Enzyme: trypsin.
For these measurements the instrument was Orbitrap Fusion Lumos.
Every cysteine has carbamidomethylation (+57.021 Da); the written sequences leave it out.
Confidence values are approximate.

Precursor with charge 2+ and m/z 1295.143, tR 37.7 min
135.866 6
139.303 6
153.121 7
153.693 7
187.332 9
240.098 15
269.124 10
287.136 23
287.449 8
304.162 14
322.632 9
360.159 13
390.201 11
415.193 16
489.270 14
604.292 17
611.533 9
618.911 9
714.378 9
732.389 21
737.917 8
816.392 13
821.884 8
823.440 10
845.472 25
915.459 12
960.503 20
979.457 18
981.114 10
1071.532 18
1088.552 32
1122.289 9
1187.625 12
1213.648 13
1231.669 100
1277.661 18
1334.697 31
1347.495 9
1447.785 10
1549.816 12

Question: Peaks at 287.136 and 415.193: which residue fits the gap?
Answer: Delta = 128.057; match: glutamine (Q) (residue mass 128.059).

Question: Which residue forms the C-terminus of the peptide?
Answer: K, lysine.

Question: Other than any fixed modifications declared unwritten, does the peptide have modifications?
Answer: Nope.

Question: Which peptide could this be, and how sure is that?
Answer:
1) TGQQPENATNTIFVQDIKDVQDK (prob. 99%)

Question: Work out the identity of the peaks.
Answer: 269.124 is b3-H2O; 287.136 is b3; 390.201 is y3; 415.193 is b4; 489.270 is y4; 604.292 is y5; 714.378 is y6-H2O; 732.389 is y6; 845.472 is y7; 960.503 is y8; 1071.532 is y9-NH3; 1088.552 is y9; 1187.625 is y10; 1334.697 is y11; 1447.785 is y12

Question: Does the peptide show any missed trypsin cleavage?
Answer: Missed cleavages: 1; C-terminal to K18.